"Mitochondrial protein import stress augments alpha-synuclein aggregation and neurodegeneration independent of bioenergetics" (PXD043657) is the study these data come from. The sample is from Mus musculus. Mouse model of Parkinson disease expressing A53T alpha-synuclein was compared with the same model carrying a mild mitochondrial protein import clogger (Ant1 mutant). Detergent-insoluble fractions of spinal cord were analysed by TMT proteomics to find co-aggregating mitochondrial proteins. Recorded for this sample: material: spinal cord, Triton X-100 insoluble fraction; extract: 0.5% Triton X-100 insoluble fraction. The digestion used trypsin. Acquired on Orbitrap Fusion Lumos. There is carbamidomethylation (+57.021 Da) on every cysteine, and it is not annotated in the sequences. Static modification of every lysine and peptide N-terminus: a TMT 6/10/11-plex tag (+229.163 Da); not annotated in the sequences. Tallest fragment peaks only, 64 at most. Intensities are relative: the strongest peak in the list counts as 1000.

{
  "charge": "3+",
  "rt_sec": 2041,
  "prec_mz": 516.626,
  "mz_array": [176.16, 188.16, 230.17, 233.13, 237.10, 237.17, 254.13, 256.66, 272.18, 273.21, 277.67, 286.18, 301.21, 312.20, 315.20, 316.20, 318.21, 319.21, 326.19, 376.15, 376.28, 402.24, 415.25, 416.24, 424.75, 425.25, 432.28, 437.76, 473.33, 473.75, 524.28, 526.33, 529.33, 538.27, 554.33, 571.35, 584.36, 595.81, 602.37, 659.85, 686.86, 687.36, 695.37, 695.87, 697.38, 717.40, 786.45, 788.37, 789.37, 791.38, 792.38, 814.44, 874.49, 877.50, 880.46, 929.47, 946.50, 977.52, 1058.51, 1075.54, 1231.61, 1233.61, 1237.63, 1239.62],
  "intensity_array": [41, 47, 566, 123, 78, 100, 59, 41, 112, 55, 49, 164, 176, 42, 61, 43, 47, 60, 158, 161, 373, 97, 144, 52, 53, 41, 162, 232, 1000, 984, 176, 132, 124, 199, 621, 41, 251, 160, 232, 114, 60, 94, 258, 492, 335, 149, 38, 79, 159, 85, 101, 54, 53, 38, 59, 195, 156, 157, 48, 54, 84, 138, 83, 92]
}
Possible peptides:
  ANRPYDEPK: 99%
Formula: C63[13C]8H112N16[15N]2O20
Calculated monoisotopic mass: 1546.8509 Da
Explained intensity: 59%
Backbone bonds with an ion: 8 of 8
Residues whose order the peaks leave open: none
Fragment ions:
- 230.17: tag ion
- 237.17: y2^2
- 273.21: a1
- 277.67: b3-NH3^2
- 286.18: b3^2
- 301.21: b1
- 326.19: b4-NH3^2
- 376.15: PYD internal
- 376.28: y1
- 415.25: b2
- 416.24: b5^2
- 473.33: y2
- 473.75: b6^2
- 538.27: b7^2
- 554.33: b3-NH3
- 571.35: b3
- 584.36: y3-H2O
- 602.37: y3
- 717.40: y4
- 814.44: b5-NH3
- 880.46: y5
- 929.47: b6-NH3
- 946.50: b6
- 977.52: y6
- 1058.51: b7-NH3
- 1075.54: b7